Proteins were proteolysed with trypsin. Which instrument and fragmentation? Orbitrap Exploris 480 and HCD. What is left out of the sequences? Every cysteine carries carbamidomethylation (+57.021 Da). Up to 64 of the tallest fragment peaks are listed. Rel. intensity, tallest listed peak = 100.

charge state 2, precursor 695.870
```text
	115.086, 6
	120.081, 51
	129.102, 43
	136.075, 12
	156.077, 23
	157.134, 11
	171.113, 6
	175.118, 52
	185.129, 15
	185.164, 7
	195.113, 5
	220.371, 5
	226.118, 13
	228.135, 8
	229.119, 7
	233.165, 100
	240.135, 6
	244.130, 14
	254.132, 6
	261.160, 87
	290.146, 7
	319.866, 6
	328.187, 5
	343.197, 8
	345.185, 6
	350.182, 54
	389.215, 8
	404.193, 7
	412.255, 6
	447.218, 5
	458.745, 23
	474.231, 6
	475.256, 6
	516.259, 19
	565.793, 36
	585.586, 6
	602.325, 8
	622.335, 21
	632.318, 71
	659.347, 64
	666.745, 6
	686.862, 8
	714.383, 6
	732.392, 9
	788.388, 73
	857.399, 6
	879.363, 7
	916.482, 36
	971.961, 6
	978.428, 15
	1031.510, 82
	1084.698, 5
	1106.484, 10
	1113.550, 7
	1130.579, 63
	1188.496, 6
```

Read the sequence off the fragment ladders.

Given a precursor m/z of 695.870 and a charge of 2+, the neutral mass equals 1389.725 Da.

y ladder (C-terminus first), start = water + proton (19.018):
y1 175.118: +156.100 = R
y2 290.146: +115.028 = D
y3 389.215: +99.069 = V
y5 602.325: +213.110 = maybe G + R, or N + V; order not shown
y6 659.347: +57.022 = G
y7 788.388: +129.041 = E
y8 916.482: +128.094 = K
y9 1031.510: +115.028 = D
y10 1130.579: +99.069 = V
From the final y ion to the whole peptide (MH+): 260.15 = maybe F + L/I; order not shown

The b-ion series, read from the N-terminus, with a start of 1.007 (one proton):
b2 261.160: +260.153 = maybe F + L/I; order not shown
b4 475.256: +214.096 = maybe D + V; order not shown
b6 732.392: +257.136 = maybe A + W, or E + K, or R + T; order not shown

Together the steps give {260.153}VDKEG{213.110}VDR, with each open stretch written as its mass.

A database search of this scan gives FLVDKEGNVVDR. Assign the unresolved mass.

- FL: calculated 260.152, observed 260.153
- NV: calculated 213.111, observed 213.110
Its calculated mass is 1389.725 Da, and the precursor gives 1389.725.

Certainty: 99%
Assigned peaks: 175.118 is y_1 | 290.146 is y_2 | 389.215 is y_3 | 602.325 is y_5 | 659.347 is y_6 | 788.388 is y_7 | 916.482 is y_8 | 458.745 is y_8²⁺ | 1031.510 is y_9 | 516.259 is y_9²⁺ | 1130.579 is y_10 | 565.793 is y_10²⁺ | 622.335 is y_11²⁺ | 261.160 is b_2 | 475.256 is b_4 | 732.392 is b_6 | 1113.550 is y_10-NH3 | 714.383 is b_6-H2O | 233.165 is a_2 | 686.862 is p-H2O²⁺ | 244.130 is int. DK | 328.187 is int. LVD | 343.197 is int. VDK | 120.081 is immonium F